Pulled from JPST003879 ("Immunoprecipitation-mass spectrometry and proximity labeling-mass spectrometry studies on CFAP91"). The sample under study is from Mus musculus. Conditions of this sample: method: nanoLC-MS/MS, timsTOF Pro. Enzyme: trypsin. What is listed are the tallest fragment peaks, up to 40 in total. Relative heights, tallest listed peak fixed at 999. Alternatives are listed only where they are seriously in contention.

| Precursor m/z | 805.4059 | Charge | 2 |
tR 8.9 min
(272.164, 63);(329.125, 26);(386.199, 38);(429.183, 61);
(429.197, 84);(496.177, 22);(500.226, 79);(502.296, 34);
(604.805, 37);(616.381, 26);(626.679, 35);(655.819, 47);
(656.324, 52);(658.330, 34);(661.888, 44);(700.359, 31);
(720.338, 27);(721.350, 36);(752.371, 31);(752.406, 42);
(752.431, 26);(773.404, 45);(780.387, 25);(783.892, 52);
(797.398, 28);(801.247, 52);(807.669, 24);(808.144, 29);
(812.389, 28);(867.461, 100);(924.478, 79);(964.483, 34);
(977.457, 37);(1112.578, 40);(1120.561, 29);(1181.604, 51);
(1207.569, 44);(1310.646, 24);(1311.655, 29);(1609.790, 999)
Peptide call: [+57.0215]-LEEAWGDHLVQQK, probability 90%
Modifications: carbamidomethylation on the N-terminus; Elemental formula: C71H108N20O23; Calculated monoisotopic mass: 1608.7896 Da; Precursor mass error: +4.7 ppm; Intensity explained: 68%; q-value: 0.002; Taxon: Mus musculus
Labelled peaks: precursor = 1609.790, y7 = 867.461, b3 = 429.197, y8 = 924.478, b4 = 500.226, a2 = 272.164, y11++ isotope = 656.324, y10 = 1181.604, y11++ = 655.819, b10 = 1207.569, y3-NH3 = 386.199, y4 = 502.296, y11 isotope = 1311.655, y12++ = 720.338, y6 = 752.431, y11 = 1310.646